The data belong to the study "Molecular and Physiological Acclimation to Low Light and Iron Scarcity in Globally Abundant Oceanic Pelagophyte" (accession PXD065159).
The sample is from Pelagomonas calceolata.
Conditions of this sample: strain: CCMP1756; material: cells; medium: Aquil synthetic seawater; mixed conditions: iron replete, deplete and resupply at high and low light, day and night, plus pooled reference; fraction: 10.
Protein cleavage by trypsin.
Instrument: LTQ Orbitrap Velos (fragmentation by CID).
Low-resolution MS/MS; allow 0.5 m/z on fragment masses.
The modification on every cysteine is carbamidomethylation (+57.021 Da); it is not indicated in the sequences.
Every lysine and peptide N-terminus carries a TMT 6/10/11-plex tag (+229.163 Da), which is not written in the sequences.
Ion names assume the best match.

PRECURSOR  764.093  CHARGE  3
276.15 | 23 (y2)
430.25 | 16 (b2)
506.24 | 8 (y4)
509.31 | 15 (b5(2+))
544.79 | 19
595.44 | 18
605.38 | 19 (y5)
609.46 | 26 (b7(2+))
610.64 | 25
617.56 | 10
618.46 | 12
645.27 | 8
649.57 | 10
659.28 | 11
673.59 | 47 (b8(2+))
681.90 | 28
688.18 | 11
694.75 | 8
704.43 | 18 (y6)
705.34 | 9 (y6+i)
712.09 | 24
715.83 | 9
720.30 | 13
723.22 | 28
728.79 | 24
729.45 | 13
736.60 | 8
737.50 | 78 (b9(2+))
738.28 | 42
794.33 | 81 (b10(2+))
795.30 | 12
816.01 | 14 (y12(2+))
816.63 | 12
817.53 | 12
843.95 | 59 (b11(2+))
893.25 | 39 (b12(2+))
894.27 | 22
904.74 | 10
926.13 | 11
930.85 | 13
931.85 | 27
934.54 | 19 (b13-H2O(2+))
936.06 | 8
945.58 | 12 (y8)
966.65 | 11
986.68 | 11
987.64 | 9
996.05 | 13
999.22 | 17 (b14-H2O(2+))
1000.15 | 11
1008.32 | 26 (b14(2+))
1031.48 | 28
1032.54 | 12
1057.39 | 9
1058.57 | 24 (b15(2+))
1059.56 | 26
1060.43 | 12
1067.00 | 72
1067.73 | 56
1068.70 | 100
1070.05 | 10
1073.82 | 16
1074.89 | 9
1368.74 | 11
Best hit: AETEKAEQQIVVTETR [99%]
Modifications: only the fixed ones | Formula: C92[13C]8H170N24[15N]2O34 | Calculated monoisotopic mass: 2289.2582 Da | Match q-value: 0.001 | Measured neutral mass: 2289.257 Da | Residues whose order the peaks leave open: A1-E2, T3-E4, A6-E7, T13-E14